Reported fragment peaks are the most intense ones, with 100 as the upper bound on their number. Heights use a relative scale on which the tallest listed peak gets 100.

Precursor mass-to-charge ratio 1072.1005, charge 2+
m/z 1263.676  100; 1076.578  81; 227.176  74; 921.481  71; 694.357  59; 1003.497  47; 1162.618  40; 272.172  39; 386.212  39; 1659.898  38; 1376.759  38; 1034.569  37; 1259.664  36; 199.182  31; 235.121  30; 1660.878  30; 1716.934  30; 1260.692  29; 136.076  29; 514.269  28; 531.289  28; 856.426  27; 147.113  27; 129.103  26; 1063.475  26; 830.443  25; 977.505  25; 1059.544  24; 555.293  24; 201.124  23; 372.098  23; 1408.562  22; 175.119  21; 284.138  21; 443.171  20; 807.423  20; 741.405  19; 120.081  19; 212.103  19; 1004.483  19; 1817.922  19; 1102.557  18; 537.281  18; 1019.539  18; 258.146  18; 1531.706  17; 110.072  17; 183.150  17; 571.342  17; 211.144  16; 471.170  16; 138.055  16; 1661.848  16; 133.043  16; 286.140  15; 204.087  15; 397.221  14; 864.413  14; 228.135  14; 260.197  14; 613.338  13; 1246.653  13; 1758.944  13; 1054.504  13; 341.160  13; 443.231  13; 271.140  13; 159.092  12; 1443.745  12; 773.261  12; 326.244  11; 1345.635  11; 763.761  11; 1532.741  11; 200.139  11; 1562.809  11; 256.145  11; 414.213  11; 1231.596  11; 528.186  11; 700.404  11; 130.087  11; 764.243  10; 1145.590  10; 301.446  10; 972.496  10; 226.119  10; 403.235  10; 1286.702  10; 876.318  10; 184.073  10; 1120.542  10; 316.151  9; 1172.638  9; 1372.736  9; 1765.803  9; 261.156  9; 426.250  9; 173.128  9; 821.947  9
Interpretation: LLVTGPWLTQINIYQQQK [0.99]
Modifications: none
Calculated monoisotopic mass: 2142.1837 Da
Precursor error: +1.3 ppm
Share of listed intensity explained: 39%
From protein: Low-density lipoprotein receptor-related protein 2 (lrp2b, A0A8M9Q8X3)
Residues: 4300-4317
Neutral mass: 2142.186 Da
Annotation:
129.103	y1-H2O
130.087	y1-NH3
136.076	Y immonium
147.113	y1
159.092	W immonium
199.182	a2
227.176	b2
258.146	y2-NH3
326.244	b3
341.160	int. GPW
403.235	y3
514.269	y4-NH3
531.289	y4
694.357	y5
807.423	y6
821.947	y13-NH3++
830.443	y13++
921.481	y7
1034.569	y8
1145.590	y9-NH3
1162.618	y9
1246.653	y10-NH3
1263.676	y10
1376.759	y11
1562.809	y12
1659.898	y13
1716.934	y14
1817.922	y15

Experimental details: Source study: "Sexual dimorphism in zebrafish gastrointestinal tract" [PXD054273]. Species sampled: Danio rerio. Sample conditions: material: gastrointestinal tract. Proteins were subjected to digestion with trypsin. The spectra come from Q Exactive HF, and fragmentation was by HCD.